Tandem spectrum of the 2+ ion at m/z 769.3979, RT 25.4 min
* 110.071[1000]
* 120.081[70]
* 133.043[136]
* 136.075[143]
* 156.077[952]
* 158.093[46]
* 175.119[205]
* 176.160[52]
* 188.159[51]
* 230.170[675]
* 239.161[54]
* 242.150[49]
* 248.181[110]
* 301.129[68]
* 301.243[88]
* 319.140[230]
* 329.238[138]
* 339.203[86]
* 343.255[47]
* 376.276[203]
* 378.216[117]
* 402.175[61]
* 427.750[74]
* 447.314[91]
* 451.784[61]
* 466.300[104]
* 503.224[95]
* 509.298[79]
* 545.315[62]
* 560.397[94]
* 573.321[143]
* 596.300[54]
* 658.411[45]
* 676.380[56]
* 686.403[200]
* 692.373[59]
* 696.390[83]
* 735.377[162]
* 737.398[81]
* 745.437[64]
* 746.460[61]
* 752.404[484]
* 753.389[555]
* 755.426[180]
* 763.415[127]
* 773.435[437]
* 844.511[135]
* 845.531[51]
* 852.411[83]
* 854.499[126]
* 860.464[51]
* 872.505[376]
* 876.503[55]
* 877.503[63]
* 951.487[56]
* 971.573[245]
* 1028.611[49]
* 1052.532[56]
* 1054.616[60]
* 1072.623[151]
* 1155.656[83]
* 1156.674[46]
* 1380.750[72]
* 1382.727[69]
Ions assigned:
156.077,y1 +H
319.140,y2 +Y
573.321,b4
686.403,b5 +L
773.435,b6 +S
872.505,b7 +V
971.573,b8 +V
1072.623,b9 +T
1382.727,b11 +M(ox)Y
301.129,y2-H2O
402.175,y3-CH4SO
503.224,y4-CH4SO
755.426,b6-H2O
854.499,b7-H2O
1054.616,b9-H2O
1155.656,b10-CH4SO
658.411,a5
745.437,a6
844.511,a7
737.398,parent-CH4SO++
110.071,Imm-H
136.075,Imm-Y
230.170,tag ion
Potential peptides:
  (tmt)-GQGTLSVVTM(ox)YH, 0.99
Explained intensity: 57%
Cleavages seen: 8 of 11
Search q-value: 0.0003
Protein: Complement C3 (C3, P01024)
Protein's organism: Homo sapiens
Precursor neutral mass: 1536.781 Da
Cleavage: one end was not made by the enzyme

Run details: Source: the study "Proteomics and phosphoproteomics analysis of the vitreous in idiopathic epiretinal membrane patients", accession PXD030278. The analysed material came from Homo sapiens. The digesting enzyme was trypsin. Spectra were recorded on Orbitrap Exploris 480 using HCD fragmentation.